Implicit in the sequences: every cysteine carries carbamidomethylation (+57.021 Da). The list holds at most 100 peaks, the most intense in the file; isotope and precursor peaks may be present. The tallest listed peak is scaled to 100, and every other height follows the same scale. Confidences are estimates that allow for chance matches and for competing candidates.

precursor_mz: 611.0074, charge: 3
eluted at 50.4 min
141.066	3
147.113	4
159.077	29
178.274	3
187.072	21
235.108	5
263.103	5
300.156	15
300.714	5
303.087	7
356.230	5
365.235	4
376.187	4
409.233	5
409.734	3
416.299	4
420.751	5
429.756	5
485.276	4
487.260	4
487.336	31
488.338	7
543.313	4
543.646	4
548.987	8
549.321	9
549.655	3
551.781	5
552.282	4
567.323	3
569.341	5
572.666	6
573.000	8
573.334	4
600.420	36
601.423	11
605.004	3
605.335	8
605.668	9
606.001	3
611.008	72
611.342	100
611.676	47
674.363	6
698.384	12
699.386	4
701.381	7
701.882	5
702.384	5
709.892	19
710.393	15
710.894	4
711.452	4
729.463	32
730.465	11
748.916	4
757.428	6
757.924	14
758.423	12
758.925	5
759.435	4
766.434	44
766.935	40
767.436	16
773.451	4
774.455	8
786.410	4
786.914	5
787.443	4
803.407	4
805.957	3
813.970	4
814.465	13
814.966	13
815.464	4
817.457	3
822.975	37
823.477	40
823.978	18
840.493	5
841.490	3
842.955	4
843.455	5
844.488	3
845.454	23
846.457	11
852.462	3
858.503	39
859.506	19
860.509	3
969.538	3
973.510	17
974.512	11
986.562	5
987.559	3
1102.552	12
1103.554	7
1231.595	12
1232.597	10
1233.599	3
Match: DALLREFQEEIARLK (confidence 99%)
Mods: none
Monoisotopic mass: 1829.9999 Da
Error: +0.2 ppm
Share of listed intensity explained: 93%
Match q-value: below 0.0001
Stretches of unproven order: none
Labelled peaks: 147.11 (y1) | 159.08 (a2) | 187.07 (b2) | 300.16 (b3) | 300.71 (y5²⁺) | 356.23 (y6-H2O²⁺) | 365.24 (y6²⁺) | 416.30 (y3) | 420.75 (y7-H2O²⁺) | 429.76 (y7²⁺) | 485.28 (y8-NH3²⁺) | 487.26 (b8²⁺) | 487.34 (y4) | 488.34 (y4 13C) | 548.99 (y13³⁺) | 549.32 (y13³⁺ 13C) | 549.66 (y13³⁺ 13C2) | 551.78 (b9²⁺) | 552.28 (b9²⁺ 13C) | 567.32 (y9²⁺) | 569.34 (b5) | 572.67 (y14³⁺) | 573.00 (y14³⁺ 13C) | 573.33 (y14³⁺ 13C2) | 600.42 (y5) | 601.42 (y5 13C) | 605.00 (parent-H2O³⁺) | 605.34 (parent-NH3³⁺) | 605.67 (parent-NH3³⁺ 13C) | 606.00 (parent-NH3³⁺ 13C2) | 611.01 (parent³⁺) | 611.34 (parent³⁺ 13C) | 611.68 (parent³⁺ 13C2) | 698.38 (b6) | 699.39 (b6 13C) | 701.38 (y11-NH3²⁺) | 701.88 (y11-NH3²⁺ 13C) | 702.38 (y11-NH3²⁺ 13C2) | 709.89 (y11²⁺) | 710.39 (y11²⁺ 13C) | 710.89 (y11²⁺ 13C2) | 711.45 (y6-H2O) | 729.46 (y6) | 730.47 (y6 13C) | 757.43 (y12-H2O²⁺) | 757.92 (y12-NH3²⁺) | 758.42 (y12-NH3²⁺ 13C) | 758.93 (y12-NH3²⁺ 13C2) | 766.43 (y12²⁺) | 766.94 (y12²⁺ 13C) | 767.44 (y12²⁺ 13C2) | 786.41 (b13²⁺) | 786.91 (b13²⁺ 13C) | 813.97 (y13-H2O²⁺) | 814.47 (y13-NH3²⁺) | 814.97 (y13-NH3²⁺ 13C) | 815.46 (y13-NH3²⁺ 13C2) | 817.46 (a7) | 822.98 (y13²⁺) | 823.48 (y13²⁺ 13C) | 823.98 (y13²⁺ 13C2) | 840.49 (y7-H2O) | 841.49 (y7-H2O 13C) | 842.96 (b14²⁺) | 843.46 (b14²⁺ 13C) | 845.45 (b7) | 846.46 (b7 13C) | 858.50 (y7) | 859.51 (y7 13C) | 860.51 (y7 13C2) | 969.54 (y8-NH3) | 973.51 (b8) | 974.51 (b8 13C) | 986.56 (y8) | 987.56 (y8 13C) | 1102.55 (b9) | 1103.55 (b9 13C) | 1231.60 (b10) | 1232.60 (b10 13C) | 1233.60 (b10 13C2)

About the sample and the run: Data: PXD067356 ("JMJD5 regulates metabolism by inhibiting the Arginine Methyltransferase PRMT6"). Species in the dataset: Homo sapiens and Mus musculus. Conditions of this sample: genotype: JMJD5 catalytically dead mutant. Cleavage enzyme: trypsin. Spectra were acquired by HCD fragmentation; the instrument was Orbitrap Fusion Lumos.